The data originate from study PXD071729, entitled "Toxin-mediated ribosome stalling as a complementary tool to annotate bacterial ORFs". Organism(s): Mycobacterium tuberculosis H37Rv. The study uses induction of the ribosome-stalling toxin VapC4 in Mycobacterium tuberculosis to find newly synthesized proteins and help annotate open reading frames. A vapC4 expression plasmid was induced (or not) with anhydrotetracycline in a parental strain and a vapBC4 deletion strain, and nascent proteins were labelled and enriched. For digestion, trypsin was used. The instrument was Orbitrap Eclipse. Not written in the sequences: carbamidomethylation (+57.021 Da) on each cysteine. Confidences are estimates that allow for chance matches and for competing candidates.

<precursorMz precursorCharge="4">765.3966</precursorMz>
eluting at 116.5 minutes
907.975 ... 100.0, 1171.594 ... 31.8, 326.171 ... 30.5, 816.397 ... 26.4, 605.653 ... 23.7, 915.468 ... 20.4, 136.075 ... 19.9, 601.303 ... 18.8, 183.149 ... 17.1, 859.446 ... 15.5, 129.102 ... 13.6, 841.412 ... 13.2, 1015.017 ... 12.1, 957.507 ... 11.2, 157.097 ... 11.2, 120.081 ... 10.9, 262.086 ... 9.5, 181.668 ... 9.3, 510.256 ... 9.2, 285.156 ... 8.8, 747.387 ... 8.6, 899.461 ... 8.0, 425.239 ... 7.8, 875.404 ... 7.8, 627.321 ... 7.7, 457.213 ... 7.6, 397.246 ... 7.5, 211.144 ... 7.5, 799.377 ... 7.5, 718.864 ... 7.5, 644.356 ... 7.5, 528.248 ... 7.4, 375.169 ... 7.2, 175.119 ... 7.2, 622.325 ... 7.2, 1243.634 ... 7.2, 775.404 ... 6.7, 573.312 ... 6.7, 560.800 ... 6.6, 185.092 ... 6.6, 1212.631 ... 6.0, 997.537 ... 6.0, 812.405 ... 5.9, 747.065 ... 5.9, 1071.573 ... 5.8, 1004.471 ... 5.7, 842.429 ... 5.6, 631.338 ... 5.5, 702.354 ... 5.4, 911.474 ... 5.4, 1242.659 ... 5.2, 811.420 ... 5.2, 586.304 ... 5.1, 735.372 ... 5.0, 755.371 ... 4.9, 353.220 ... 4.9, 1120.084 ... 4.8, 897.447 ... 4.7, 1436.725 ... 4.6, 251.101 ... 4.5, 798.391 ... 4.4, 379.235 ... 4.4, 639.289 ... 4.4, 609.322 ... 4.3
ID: M(ox)NLGDLTNFVEKPLAAVSNIVNTPNSAGR, 90%
Modified residues: oxidation on M1; Monoisotopic mass: 3057.5553 Da; Matched intensity: 19%; Bonds covered: 8 of 28; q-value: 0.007; Organism: Mycobacterium tuberculosis; Order not shown by the fragments: M1-N2, G4-N8, F9-I20, P24-G28
Ion assignments: [(816.397, "y8"), (915.468, "y9"), (601.303, "y6"), (120.081, "imm. F"), (262.086, "b2"), (875.404, "b8"), (799.377, "y8-NH3"), (375.169, "b3"), (175.119, "y1"), (702.354, "y7"), (897.447, "y9-H2O"), (798.391, "y8-H2O")]